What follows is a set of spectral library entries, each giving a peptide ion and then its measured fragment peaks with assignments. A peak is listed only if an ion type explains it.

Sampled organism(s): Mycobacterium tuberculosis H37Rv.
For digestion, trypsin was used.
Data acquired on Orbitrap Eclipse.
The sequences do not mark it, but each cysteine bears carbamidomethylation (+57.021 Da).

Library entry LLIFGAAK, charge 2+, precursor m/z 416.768
```text
120.081	671 [immonium F]
129.102	374 [y_1-H2O]
147.113	215 [y_1]
199.180	1000 [a_2]
201.123	239 [y_2-NH3]
218.150	278 [y_2]
227.175	218 [b_2]
318.182	238 [internal IFG]
346.212	356 [y_4]
493.277	656 [y_5]
606.365	683 [y_6]
719.447	294 [y_7]
```
Match confidence: 99%

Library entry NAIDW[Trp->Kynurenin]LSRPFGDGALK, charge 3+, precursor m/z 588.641
```text
120.081	229 [immonium F]
129.102	315 [y_1-H2O]
130.086	164 [y_1-NH3]
147.113	225 [y_1]
158.092	591 [a_2]
173.129	110 [internal LS-CO]
186.087	229 [b_2]
201.123	122 [internal LS]
260.197	132 [y_2]
299.172	223 [b_3]
357.175	132 [internal DGAL]
388.257	226 [y_4]
524.284	191 [y_10²⁺]
580.827	108 [y_11²⁺]
675.861	451 [y_12²⁺]
733.377	1000 [y_13²⁺]
789.920	771 [y_14²⁺]
804.427	175 [y_8]
```
Match confidence: 90%